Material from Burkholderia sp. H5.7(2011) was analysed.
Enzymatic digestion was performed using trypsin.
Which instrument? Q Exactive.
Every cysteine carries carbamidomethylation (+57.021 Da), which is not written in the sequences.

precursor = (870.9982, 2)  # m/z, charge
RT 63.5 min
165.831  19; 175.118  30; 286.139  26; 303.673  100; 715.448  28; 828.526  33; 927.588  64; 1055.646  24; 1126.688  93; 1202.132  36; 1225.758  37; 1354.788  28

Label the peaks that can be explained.
y1 at 175.118; b3 at 286.139; y6 at 715.448; y7 at 828.526; y8 at 927.588; y9 at 1055.646; y10 at 1126.688; y11 at 1225.758; y12 at 1354.788

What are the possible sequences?
DAVTEVAQVLSQLIVR - 0.99

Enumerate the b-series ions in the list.
b3.

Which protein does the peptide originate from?
Arginine biosynthesis bifunctional protein ArgJ (argJ, A0A8I1AMP2, Burkholderia cepacia), residues 266 to 281; the same sequence is also encoded elsewhere (other genes: 1).

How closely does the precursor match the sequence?
Theory gives m/z 870.9964; the error is then +2.1 ppm.

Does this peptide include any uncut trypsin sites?
No, none.